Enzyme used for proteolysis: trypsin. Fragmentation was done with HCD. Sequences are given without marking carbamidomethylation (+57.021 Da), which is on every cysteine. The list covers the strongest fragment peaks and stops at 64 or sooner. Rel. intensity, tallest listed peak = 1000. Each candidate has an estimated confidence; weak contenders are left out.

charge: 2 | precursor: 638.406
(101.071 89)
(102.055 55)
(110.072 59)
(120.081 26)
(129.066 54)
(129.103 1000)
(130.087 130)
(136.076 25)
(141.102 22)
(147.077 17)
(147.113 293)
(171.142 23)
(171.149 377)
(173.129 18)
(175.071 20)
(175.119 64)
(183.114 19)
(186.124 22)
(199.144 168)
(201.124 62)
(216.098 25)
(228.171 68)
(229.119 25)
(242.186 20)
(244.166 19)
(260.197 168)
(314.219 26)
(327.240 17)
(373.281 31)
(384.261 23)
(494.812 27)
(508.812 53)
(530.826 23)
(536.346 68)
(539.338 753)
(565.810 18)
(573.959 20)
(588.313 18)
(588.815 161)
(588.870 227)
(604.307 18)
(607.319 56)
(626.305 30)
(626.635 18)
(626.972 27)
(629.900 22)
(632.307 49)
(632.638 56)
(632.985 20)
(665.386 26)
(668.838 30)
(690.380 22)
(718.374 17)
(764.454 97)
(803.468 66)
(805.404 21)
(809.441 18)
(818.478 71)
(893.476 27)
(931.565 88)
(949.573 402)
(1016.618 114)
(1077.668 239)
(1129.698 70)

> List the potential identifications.
VVKGKVEYLLK (confidence 99%)

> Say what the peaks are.
mz,ion
102.055,E immonium
129.103,y1-H2O
130.087,y1-NH3
136.076,Y immonium
147.113,y1
171.149,a2
186.124,KG internal
199.144,b2
201.124,VE-CO internal
228.171,VK internal
229.119,VE internal
242.186,y2-H2O
260.197,y2
314.219,KGK internal
327.240,b3
373.281,y3
384.261,b4
508.812,b9^2
530.826,y9-NH3^2
536.346,y4
539.338,y9^2
588.870,y10^2
665.386,y5
764.454,y6
931.565,y8-H2O
949.573,y8
1016.618,b9
1077.668,y9
1129.698,b10